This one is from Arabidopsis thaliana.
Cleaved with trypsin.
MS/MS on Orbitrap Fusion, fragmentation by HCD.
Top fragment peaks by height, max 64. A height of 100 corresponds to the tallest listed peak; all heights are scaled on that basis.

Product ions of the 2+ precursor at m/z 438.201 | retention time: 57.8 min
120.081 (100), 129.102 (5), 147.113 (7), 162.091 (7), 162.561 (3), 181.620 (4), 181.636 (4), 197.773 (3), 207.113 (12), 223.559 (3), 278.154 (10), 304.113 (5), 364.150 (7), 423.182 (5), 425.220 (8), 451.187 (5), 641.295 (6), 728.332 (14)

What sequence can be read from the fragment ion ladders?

From precursor m/z 438.201 and charge 2+, the neutral mass comes to 874.387 Da.

y series | from C-terminus | start H2O + H+ (19.018):
y1 147.113: +128.095 = K
y2 278.154: +131.041 = M
y3 425.220: +147.066 = F
y5 641.295: +216.075 = perhaps C + L/I, or D + T, or E + S (order unknown)
y6 728.332: +87.037 = S
Difference between MH+ and the last y ion: 147.06 = F

What the steps support is FS{216.075}FMK; they leave the rest open.

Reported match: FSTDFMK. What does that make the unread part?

TD weighs 216.075, for the gap of 216.075.
Total: 874.389 Da calculated, 874.387 Da from the precursor.

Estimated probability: 99%
Labelled peaks: y1 = 147.113 | y2 = 278.154 | y3 = 425.220 | y5 = 641.295 | y6 = 728.332 | b4 = 451.187 | y1-H2O = 129.102 | a2 = 207.113 | internal STD = 304.113 | internal TDF = 364.150 | immonium F = 120.081